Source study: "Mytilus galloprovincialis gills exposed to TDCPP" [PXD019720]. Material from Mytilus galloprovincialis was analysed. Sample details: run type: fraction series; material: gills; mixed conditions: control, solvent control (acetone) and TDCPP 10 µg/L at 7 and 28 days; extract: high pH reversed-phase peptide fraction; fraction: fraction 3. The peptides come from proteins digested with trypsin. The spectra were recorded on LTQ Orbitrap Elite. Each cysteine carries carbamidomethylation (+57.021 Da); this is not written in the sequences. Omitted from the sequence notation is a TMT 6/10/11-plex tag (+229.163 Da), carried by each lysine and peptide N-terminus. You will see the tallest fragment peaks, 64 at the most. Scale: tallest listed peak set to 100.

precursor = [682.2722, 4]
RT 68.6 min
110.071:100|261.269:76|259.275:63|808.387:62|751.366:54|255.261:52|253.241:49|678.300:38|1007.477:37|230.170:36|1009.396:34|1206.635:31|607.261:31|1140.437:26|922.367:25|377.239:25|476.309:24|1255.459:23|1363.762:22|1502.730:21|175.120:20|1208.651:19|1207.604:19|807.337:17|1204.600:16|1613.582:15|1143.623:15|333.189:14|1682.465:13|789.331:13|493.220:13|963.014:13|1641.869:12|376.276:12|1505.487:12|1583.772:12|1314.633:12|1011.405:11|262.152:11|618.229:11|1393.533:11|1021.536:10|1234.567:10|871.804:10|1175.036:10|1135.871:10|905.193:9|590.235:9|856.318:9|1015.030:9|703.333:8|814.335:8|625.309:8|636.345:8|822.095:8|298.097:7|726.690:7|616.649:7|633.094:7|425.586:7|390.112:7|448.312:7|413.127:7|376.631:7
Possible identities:
#1 FVCDGHNDCHDMSDEANCASR 99%
Theoretical neutral mass: 2725.0577 Da
Precursor error: +0.7 ppm
Backbone bonds with an ion: 16 of 20
Precursor neutral mass: 2725.060 Da
Order taken from the database: H6-H10
What each peak is: 110.071 = immonium H, 175.120 = y1, 230.170 = cleaved tag, 262.152 = y2, 298.097 = internal-CH, 333.189 = y3, 377.239 = b1, 413.127 = internal-DCH, 448.312 = a2, 476.309 = b2, 493.220 = y4, 590.235 = y5-NH3, 607.261 = y5, 636.345 = b3, 678.300 = y6, 751.366 = b4, 789.331 = y7-H2O, 807.337 = y7, 808.387 = b5, 922.367 = y8, 1009.396 = y9, 1140.437 = y10, 1255.459 = y11